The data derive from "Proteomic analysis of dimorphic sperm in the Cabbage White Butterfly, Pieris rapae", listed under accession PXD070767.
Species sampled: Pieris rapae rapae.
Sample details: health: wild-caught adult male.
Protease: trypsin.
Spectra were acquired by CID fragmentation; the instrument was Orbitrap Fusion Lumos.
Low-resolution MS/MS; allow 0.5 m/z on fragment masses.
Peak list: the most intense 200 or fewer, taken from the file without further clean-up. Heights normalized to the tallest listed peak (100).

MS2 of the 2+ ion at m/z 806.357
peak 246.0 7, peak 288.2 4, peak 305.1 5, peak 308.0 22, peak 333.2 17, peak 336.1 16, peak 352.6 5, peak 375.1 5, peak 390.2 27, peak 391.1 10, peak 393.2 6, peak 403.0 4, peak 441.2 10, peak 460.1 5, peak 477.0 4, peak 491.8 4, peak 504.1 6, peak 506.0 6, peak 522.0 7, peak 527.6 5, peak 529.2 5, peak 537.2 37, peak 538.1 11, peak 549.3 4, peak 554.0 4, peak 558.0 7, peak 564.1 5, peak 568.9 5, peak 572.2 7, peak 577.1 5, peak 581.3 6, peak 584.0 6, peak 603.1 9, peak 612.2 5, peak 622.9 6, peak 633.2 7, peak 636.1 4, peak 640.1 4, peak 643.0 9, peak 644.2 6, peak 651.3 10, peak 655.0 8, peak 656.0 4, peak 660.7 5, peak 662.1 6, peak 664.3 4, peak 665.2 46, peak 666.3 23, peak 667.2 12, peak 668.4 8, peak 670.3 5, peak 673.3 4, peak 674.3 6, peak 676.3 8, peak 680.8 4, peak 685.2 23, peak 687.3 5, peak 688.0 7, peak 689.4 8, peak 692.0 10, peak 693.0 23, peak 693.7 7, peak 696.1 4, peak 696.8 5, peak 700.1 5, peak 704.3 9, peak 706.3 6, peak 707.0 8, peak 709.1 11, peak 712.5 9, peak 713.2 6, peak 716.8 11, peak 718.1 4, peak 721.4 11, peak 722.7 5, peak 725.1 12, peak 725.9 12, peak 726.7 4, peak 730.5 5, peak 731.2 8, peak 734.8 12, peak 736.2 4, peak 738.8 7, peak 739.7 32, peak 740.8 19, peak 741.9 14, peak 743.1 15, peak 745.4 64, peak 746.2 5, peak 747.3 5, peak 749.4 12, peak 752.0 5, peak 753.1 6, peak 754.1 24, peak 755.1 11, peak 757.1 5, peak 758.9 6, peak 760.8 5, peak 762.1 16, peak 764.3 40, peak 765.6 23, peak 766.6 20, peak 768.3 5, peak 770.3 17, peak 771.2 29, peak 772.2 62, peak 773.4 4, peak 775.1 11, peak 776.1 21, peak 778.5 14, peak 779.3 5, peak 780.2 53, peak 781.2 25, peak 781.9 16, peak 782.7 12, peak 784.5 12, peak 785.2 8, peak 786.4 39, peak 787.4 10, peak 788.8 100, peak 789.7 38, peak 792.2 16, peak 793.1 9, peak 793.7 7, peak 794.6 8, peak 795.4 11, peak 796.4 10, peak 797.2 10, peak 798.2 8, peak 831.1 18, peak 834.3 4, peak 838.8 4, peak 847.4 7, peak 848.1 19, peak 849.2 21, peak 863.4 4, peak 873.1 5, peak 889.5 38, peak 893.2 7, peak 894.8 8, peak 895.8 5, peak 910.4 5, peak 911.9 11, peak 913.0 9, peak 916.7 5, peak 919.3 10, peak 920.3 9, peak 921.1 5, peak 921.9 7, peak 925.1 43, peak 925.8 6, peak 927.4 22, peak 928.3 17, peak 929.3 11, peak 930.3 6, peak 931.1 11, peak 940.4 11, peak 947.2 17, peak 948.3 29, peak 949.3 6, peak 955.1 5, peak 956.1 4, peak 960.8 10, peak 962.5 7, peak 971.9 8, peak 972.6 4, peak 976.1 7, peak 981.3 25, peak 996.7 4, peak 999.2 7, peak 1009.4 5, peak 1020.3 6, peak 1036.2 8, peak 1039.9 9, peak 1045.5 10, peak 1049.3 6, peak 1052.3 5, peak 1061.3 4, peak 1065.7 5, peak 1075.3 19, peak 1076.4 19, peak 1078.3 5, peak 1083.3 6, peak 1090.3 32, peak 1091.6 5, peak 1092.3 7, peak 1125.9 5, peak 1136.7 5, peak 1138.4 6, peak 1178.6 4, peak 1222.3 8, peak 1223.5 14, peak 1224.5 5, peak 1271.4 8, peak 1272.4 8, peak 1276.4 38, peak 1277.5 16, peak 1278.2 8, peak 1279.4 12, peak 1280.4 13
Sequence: (cam)-DYGEYYVQFGSAR (moderate)
Measured neutral mass: 1610.699 Da
Peak labels: y2 (246.0), a2 (308.0), y3 or y6++ (333.2), b2 (336.1), b3-H2O (375.1), y4 (390.2), b4-H2O (504.1), y5 (537.2), y5 isotope (538.1), y6 (665.2), y6 isotope (666.3), b5 (685.2), y7-NH3 (747.3), y7 (764.3), b6 (848.1), y8-NH3 (910.4), y8 (927.4), b7 (947.2), b8 (1075.3), y9 (1090.3), b9 (1222.3), y11 (1276.4), y11 isotope (1277.5), b10 (1279.4)